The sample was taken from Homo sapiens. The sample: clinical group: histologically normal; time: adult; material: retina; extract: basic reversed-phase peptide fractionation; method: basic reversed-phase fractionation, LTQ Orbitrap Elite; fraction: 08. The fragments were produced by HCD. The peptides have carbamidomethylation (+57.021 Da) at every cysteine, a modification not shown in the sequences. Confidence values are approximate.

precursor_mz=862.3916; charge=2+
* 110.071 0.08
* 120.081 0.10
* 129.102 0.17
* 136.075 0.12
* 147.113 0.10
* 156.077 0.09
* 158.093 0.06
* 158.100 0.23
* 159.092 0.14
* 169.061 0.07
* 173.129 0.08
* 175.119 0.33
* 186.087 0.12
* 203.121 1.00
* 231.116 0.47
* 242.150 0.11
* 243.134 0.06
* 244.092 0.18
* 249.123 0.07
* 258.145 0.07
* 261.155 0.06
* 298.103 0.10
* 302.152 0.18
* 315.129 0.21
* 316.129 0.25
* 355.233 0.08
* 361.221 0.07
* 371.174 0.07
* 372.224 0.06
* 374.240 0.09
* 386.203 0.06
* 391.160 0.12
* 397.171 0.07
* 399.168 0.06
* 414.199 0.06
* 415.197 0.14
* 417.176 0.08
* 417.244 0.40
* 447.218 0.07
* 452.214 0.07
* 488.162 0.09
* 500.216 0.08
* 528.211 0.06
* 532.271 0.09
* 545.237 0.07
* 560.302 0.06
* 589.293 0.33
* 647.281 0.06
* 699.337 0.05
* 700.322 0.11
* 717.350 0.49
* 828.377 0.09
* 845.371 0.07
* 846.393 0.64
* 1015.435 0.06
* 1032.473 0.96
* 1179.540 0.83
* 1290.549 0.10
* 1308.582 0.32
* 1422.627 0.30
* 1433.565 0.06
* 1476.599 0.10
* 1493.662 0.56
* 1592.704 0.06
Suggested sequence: MVANEFWEQGDLER
Confidence: 0.99
Formula: C75H110N20O25S | Calculated mass: 1722.7672 Da | Precursor error: +0.9 ppm | Matched intensity: 75% | From protein: Cone cGMP-specific 3',5'-cyclic phosphodiesterase subunit alpha' (PDE6C, P51160) | Location: 740-753 | Precursor neutral mass: 1722.769 Da | Residues the ladder does not order: M1-V2, L12-E13
Interpreted peaks:
| m/z | ion |
|---|---|
| 203.12 | a2 |
| 1032.47 | y8 |
| 1179.54 | y9 |
| 846.39 | y7 |
| 1493.66 | y12 |
| 717.35 | y6 |
| 231.12 | b2 |
| 417.24 | y3 |
| 175.12 | y1 |
| 589.29 | y5 |
| 1308.58 | y10 |
| 1422.63 | y11 |
| 316.13 | int(WE) |
| 315.13 | int(ANE) |
| 302.15 | b3 |
| 244.09 | int(NE) |
| 159.09 | immonium W |
| 391.16 | int(NEF) |
| 186.09 | int(AN) |
| 700.32 | y6-NH3 |
| 120.08 | immonium F |
| 828.38 | y7-H2O |
| 532.27 | y4 |
| 545.24 | b5 |
| 528.21 | b5-NH3 |
| 158.09 | y1-NH3 |
| 399.17 | b4-NH3 |
| 414.20 | int(VANE) |
| 243.13 | int(LE) |
| 699.34 | y6-H2O |